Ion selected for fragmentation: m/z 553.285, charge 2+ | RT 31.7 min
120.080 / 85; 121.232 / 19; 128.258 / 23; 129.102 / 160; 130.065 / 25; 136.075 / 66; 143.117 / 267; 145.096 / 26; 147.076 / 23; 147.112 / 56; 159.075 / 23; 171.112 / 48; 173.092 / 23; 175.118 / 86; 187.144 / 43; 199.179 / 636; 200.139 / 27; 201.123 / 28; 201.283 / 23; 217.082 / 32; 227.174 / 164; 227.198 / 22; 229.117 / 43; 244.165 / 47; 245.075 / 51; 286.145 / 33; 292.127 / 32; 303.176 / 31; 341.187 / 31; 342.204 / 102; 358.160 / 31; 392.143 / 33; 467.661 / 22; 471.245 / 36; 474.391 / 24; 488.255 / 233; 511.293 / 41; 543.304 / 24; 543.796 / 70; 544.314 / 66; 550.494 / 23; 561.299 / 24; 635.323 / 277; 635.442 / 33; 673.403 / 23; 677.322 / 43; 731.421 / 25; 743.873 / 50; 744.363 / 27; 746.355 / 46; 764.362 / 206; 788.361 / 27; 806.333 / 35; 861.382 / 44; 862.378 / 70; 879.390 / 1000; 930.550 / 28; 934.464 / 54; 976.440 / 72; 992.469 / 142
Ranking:
* LLDEFGQQR, 99%
Chemical formula: C48H76N14O16 | Calculated mass: 1104.5564 Da | Matched intensity: 66% | Protein: Germline survival defective-1 (gls-1, Q8I4M5) | Position in protein: 759-767 | Species: Caenorhabditis elegans | Observed mass: 1104.555 Da
Explained peaks: {"immonium F": 120.080, "y1": 175.118, "a2": 199.179, "internal LD-CO": 201.123, "internal DE-CO": 217.082, "b2": 227.174, "internal LD": 229.117, "internal DE": 245.075, "y2": 303.176, "b3": 342.204, "internal LDE": 358.160, "internal DEF": 392.143, "b4": 471.245, "y4": 488.255, "y5": 635.323, "y6-H2O": 746.355, "y6": 764.362, "y7-H2O": 861.382, "y7-NH3": 862.378, "y7": 879.390, "y8": 992.469}

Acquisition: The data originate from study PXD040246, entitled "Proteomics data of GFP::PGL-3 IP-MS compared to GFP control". Sample source (organism): Caenorhabditis elegans. Sample conditions: material: embryos; treatment: heat stress (26 °C); extract: GFP-Trap immunoprecipitation. Peptides were generated by digestion with trypsin. MS2 spectra: HCD, acquired on Orbitrap Exploris 480.